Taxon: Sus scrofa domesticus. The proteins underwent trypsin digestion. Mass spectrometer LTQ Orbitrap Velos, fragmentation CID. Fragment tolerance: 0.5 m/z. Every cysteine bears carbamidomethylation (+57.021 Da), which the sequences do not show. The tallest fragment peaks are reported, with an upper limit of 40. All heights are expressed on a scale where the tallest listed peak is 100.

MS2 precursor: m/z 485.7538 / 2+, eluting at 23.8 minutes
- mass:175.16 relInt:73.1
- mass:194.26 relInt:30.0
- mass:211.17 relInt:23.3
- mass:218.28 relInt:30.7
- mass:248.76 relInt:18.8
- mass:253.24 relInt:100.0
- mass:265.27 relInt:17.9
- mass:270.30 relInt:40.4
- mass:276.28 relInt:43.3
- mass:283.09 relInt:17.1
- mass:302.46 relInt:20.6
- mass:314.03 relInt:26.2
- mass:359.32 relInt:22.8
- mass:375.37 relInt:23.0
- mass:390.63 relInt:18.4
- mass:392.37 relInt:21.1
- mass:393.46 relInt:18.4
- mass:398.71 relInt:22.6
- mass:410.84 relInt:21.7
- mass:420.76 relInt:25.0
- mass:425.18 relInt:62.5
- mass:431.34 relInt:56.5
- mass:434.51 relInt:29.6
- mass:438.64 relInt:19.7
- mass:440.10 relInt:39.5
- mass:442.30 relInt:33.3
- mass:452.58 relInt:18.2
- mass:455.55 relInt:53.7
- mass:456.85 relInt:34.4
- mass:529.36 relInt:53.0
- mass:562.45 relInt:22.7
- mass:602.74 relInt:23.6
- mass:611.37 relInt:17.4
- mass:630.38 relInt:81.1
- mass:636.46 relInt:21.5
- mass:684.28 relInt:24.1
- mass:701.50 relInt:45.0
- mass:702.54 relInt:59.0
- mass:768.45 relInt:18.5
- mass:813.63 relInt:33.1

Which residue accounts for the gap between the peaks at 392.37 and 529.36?
Gap of 136.99 observed, consistent with residue mass 137.06 for histidine (H).

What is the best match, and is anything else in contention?
LRATHGCR (secure)

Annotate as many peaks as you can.
175.16: y1 +R
392.37: y3 +GC
529.36: y4 +H
265.27: y4++
630.38: y5 +T
701.50: y6 +A
270.30: b2 +LR
442.30: b4 +AT
636.46: b6 +HG
253.24: b2-NH3
562.45: b5-NH3
768.45: a7

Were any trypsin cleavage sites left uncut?
missed=1; after R2.